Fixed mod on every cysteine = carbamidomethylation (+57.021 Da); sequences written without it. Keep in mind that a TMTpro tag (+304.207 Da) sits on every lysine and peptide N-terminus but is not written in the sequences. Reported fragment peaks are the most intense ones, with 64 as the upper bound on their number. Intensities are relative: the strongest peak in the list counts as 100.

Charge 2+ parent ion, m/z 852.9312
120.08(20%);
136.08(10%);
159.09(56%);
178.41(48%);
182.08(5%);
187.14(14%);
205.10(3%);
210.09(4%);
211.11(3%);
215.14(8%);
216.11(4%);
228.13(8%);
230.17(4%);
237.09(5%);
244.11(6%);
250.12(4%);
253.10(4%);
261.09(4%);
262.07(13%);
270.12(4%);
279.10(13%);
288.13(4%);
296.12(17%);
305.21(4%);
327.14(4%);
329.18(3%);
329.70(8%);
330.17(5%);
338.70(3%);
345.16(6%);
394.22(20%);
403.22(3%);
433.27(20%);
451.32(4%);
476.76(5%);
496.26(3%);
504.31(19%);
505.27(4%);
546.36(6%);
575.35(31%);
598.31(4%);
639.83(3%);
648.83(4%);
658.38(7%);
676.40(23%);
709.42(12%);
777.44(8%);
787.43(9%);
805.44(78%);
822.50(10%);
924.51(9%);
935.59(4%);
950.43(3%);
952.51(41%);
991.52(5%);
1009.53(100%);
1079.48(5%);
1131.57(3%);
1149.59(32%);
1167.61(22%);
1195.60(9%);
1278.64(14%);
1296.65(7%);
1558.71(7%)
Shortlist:
#1 QAATEFGWTLNY (prob. 99%)
Modifications: only the fixed ones
Monoisotopic mass: 1703.8480 Da
Bond coverage: 11 of 11
Source protein: 6-phosphogluconate dehydrogenase, decarboxylating (PGD, P52209)
Protein positions: 344-355
Observed mass: 1703.848 Da
Interpreted peaks:
120.08 → immonium F
136.08 → immonium Y
159.09 → immonium W
182.08 → y1
187.14 → internal TL-CO
205.10 → internal FG
215.14 → internal TL
216.11 → internal GW-CO
228.13 → internal LN
244.11 → internal GW
270.12 → internal WT-H2O
279.10 → y2-NH3
288.13 → internal WT
296.12 → y2
305.21 → whole tag
327.14 → internal GWT-H2O
329.18 → internal TLN
345.16 → internal GWT
433.27 → b1
504.31 → b2
575.35 → b3
658.38 → b4-H2O
676.40 → b4
777.44 → a5
787.43 → b5-H2O
805.44 → b5
924.51 → a6
952.51 → b6
991.52 → b7-H2O
1009.53 → b7
1167.61 → a8
1195.60 → b8
1278.64 → b9-H2O
1296.65 → b9

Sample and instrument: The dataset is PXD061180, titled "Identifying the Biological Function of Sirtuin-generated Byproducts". The sample is from Homo sapiens. Sample conditions: strain: HCT116; material: cell lysate; extract: soluble fraction after 48-58 °C heat gradient; multiplexed treatments: water control, O-acetyl-ADP-ribose, ADP-ribose, nicotinamide, NAD, AMP (1 mM each). Proteins were digested with trypsin. Instrument used: Orbitrap Fusion Lumos. Fragmentation used: HCD.